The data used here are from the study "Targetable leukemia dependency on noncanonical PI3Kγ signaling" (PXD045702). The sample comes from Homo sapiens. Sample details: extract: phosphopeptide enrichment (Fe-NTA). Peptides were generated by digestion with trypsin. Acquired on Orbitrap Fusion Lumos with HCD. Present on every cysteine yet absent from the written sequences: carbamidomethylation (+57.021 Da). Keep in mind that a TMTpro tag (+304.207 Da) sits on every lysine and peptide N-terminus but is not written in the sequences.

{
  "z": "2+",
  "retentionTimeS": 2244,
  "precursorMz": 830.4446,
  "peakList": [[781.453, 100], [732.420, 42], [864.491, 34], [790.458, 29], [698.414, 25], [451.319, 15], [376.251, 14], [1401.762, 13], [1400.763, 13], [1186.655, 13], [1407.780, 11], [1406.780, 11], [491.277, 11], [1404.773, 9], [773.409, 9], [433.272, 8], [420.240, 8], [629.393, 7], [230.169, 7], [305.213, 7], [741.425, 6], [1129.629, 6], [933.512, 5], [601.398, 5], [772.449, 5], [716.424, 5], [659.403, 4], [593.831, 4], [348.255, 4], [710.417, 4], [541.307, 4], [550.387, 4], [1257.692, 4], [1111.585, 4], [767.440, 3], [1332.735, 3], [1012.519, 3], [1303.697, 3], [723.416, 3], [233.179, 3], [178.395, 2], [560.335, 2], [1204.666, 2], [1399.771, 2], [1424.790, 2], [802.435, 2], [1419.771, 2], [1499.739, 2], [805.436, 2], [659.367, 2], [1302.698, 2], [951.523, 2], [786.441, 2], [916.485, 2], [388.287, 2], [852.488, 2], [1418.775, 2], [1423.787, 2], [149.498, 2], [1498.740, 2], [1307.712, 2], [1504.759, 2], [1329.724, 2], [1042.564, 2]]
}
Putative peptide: AGPVS(+79.97)PGCVK - 0.99
Modifications: phosphorylation on S5; Calculated mass: 1658.8712 Da; Matched intensity: 52%; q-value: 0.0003; Observed mass: 1658.875 Da; Order not shown by the fragments: P3-V4
Assigned peaks:
intact tag 305.213
a1+ 348.255
b1+ 376.251
b2+ 433.272
y1+ 451.319
y2+ 550.387
y9-H3PO4++ 593.831
a4+ 601.398
b4+ 629.393
b5-H3PO4+ 698.414
y3+ 710.417
y4+ 767.440
prec-H3PO4++ 781.453
b7-H3PO4+ 852.488
y5+ 864.491
y6-H3PO4+ 933.512
b8-H3PO4+ 1012.519
b9-H3PO4+ 1111.585
y8-H3PO4+ 1129.629
y9-H3PO4+ 1186.655